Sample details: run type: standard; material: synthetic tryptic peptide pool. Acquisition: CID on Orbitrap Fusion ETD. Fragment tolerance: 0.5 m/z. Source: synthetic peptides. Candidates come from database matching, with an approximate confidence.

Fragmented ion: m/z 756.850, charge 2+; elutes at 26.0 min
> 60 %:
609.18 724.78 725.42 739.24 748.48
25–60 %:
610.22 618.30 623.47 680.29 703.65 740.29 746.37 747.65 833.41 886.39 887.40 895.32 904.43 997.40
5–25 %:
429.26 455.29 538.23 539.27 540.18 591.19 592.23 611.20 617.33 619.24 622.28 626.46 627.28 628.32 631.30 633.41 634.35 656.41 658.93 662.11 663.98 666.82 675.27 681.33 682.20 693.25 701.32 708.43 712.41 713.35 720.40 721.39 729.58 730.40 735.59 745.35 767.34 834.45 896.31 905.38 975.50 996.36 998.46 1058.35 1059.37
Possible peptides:
1. ALQAAYGASAPSM[+15.9949]TSA (strong)
Chemical formula: C63H101N17O24S; Share of listed intensity explained: 43%; Backbone bonds with an ion: 6 of 15; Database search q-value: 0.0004; Specificity: one end was not made by the enzyme; Residues the ladder does not order: A1-A5, P11-A16
Marked peaks: [(455.29, "b5"), (591.19, "y6-H2O"), (609.18, "y6"), (610.22, "y6 13C"), (618.30, "b6"), (675.27, "b7"), (680.29, "y7"), (681.33, "y7 13C"), (746.37, "b8"), (747.65, "prec-H2O++"), (767.34, "y8"), (833.41, "b9"), (834.45, "b9 13C"), (886.39, "b10-H2O"), (887.40, "b10-H2O 13C"), (895.32, "y10"), (896.31, "y10 13C"), (904.43, "b10"), (905.38, "b10 13C"), (1058.35, "y11"), (1059.37, "y11 13C")]